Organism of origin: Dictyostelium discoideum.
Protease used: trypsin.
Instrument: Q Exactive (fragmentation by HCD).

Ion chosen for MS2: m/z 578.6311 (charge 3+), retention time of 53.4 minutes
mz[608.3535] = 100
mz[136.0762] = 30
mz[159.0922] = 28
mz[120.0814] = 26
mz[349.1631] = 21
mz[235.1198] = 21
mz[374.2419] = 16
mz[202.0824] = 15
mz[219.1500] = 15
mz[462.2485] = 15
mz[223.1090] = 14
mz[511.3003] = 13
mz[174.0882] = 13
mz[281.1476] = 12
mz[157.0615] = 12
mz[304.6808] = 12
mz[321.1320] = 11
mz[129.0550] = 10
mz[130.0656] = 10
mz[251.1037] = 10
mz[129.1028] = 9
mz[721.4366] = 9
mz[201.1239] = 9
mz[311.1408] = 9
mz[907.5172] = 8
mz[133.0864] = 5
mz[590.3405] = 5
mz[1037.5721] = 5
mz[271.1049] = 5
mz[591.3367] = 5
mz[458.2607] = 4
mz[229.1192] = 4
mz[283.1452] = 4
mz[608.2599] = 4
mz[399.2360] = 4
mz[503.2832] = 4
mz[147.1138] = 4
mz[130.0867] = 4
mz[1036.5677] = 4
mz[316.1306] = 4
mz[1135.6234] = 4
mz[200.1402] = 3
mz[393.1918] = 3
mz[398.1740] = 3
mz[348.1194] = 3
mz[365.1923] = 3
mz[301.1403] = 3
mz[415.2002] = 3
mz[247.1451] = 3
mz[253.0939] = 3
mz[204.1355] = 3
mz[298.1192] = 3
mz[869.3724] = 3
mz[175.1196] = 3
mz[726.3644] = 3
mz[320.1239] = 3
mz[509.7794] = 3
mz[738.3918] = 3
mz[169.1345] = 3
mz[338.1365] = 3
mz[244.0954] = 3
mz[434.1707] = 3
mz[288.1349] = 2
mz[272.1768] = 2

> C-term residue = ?
K, lysine.

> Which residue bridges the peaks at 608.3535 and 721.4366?
The separation is 113.0831, consistent with leucine or isoleucine (L/I) at residue mass 113.0841.

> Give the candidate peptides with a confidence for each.
NSSYFVEWIPHNIK (0.99)

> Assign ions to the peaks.
- immonium F, 120.08
- y1-H2O, 129.10
- y1-NH3, 130.09
- immonium Y, 136.08
- y1, 147.11
- immonium W, 159.09
- a2, 174.09
- int. VE-CO, 201.12
- b2, 202.08
- int. FV-CO, 219.15
- int. SY-CO, 223.11
- int. VE, 229.12
- int. PH, 235.12
- int. FV, 247.15
- int. SY, 251.10
- b3-H2O, 271.10
- int. YF-CO, 283.15
- int. EW-CO, 288.13
- int. EW-H2O, 298.12
- y5^2+, 304.68
- int. YF, 311.14
- int. EW, 316.13
- int. SSY-H2O, 320.12
- int. SSY, 338.14
- int. PHN, 349.16
- int. HNI, 365.19
- y3, 374.24
- int. SYF, 398.17
- int. VEW, 415.20
- b4-H2O, 434.17
- int. IPHN, 462.25
- y8-H2O^2+, 509.78
- y4, 511.30
- y5, 608.35
- y6, 721.44
- y7, 907.52
- y8, 1036.57
- y9, 1135.62